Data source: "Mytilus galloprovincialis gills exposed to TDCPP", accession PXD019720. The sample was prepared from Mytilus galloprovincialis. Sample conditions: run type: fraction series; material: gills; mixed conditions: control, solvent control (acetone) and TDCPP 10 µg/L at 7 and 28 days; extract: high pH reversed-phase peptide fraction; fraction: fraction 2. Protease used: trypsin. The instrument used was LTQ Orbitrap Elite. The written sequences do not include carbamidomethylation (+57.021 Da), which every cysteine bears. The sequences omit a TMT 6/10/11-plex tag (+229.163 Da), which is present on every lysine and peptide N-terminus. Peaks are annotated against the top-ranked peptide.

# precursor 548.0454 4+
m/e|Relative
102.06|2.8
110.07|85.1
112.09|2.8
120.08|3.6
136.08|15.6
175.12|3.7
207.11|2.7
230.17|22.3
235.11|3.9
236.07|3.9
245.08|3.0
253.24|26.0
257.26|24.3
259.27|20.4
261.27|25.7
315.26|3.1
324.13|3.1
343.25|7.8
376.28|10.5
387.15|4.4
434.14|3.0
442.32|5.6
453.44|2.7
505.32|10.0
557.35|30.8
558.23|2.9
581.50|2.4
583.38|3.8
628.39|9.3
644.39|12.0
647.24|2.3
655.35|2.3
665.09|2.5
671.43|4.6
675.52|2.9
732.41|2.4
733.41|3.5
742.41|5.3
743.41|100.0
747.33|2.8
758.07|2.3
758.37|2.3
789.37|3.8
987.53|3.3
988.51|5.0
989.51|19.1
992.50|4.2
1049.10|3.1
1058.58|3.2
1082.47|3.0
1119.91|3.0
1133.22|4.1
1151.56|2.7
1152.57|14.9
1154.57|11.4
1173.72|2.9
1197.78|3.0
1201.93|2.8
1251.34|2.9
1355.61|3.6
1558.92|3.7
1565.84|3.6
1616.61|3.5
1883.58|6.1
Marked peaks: 376.28 -> y(1) +K, 505.32 -> y(2) +E, 655.35 -> y(9)²⁺, 343.25 -> b(1) +L, 442.32 -> b(2) +V, 557.35 -> b(3) +D, 628.39 -> b(4) +A, 743.41 -> b(5) +D, 644.39 -> y(3)-NH3, 987.53 -> y(6)-NH3, 315.26 -> a(1), 207.11 -> internal-YA-CO, 235.11 -> internal-YA, 245.08 -> internal-DE, 324.13 -> internal-ADH, 387.15 -> internal-AADE, 102.06 -> imm(E), 110.07 -> imm(H), 112.09 -> imm(R-NH3), 136.08 -> imm(Y), 230.17 -> tag ion
Putative peptide: LVDADHYAADEVREK
ID confidence: very high
Other contenders: nothing close
Mods: only the fixed ones
Monoisotopic mass: 2188.1530 Da
Mass error: -0.2 ppm
Explained intensity: 56%
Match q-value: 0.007
Protein match: Spectrin alpha (MGAL_10B045158, A0A8B6D810)
Location: 430-444
Order not shown by the fragments: Y7-R13